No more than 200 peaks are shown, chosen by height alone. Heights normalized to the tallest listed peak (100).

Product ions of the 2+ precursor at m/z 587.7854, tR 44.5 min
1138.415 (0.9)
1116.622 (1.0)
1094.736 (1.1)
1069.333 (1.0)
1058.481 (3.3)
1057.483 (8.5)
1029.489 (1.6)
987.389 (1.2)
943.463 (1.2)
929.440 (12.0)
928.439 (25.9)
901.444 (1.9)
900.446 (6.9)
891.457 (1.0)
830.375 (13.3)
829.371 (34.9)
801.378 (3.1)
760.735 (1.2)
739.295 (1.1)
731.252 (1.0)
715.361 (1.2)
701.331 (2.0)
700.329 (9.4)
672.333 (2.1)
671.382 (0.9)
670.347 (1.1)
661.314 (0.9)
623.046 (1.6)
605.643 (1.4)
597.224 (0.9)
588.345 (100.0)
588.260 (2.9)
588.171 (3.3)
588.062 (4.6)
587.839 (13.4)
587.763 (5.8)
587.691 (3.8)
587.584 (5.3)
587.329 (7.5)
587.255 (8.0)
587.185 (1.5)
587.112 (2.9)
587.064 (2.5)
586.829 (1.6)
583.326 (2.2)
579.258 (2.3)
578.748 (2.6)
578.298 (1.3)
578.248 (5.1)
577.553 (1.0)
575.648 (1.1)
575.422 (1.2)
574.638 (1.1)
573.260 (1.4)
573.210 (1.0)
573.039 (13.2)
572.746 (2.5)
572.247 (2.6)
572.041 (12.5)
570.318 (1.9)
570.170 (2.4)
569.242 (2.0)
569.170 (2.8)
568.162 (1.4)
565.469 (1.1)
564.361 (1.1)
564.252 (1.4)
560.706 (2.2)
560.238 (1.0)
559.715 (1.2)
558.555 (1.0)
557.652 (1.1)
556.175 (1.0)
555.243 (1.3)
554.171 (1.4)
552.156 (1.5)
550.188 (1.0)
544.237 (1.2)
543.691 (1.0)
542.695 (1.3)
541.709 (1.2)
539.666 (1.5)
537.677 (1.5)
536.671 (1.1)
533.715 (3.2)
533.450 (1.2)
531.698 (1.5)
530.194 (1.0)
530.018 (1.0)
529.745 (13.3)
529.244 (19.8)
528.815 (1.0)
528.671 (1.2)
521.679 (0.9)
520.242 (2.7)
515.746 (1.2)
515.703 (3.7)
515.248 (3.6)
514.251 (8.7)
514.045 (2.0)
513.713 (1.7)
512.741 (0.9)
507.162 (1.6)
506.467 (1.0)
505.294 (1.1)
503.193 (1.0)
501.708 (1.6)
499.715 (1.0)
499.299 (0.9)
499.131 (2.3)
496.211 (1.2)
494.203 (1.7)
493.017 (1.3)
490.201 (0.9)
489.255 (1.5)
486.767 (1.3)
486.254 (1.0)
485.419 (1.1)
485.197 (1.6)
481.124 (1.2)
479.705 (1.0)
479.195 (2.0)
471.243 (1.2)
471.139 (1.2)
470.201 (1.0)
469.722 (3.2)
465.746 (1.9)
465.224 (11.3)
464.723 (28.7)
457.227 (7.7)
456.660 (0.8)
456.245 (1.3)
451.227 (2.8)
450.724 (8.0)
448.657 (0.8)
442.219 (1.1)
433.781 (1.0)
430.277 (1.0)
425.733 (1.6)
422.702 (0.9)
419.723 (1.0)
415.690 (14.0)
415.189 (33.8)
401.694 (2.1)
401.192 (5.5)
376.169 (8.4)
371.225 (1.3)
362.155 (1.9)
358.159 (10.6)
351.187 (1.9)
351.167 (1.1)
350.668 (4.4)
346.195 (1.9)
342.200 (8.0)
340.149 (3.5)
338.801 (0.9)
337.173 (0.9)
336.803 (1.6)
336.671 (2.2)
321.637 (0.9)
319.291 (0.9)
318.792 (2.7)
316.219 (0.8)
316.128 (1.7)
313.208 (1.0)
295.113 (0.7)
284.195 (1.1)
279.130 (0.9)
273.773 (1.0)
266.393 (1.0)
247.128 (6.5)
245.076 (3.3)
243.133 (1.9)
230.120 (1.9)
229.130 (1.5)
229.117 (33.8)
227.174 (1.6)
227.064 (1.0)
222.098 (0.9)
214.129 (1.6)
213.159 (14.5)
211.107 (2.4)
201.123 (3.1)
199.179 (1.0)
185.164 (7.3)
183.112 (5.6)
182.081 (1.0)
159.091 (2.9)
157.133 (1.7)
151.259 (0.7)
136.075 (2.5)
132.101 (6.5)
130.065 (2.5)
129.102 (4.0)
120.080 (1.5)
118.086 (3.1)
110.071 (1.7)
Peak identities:
110.07	Imm-H
118.09	y1
136.08	Imm-Y
159.09	Imm-W
214.13	b2
229.12	y2-H2O
230.12	y2-H2O 13C
247.13	y2
316.13	internal WE
340.15	internal EVE-H2O
346.20	y3
350.67	b5++
351.17	b5++ 13C
351.19	b3
358.16	internal EVE
415.19	b6++
415.69	b6++ 13C
457.23	y4-H2O
464.72	b7++
465.22	b7++ 13C
486.25	a4
514.25	b4
520.24	b8-H2O++
529.24	b8++
529.75	b8++ 13C
544.24	internal WEVE
661.31	y5
672.33	a5
700.33	b5
701.33	b5 13C
801.38	a6
829.37	b6
830.38	b6 13C
900.45	a7
901.44	a7 13C
928.44	b7
929.44	b7 13C
1029.49	a8
1057.48	b8
1058.48	b8 13C
Candidates, best first:
- GRHYWEVEV (high)
Chemical formula: C54H75N15O15
Calculated monoisotopic mass: 1173.5567 Da
Error: -0.4 ppm
Share of listed intensity explained: 44%
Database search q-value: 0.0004
Order taken from the database: G1-R2

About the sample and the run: Sample: Homo sapiens. Sample details: material: tumor tissue; clinical group: clear cell renal cell carcinoma; extract: HLA class I peptides (W6/32 immunoprecipitation). Which protease was used? None; the peptides were measured undigested. Peptides were fragmented with HCD and the spectra were recorded on LTQ Orbitrap.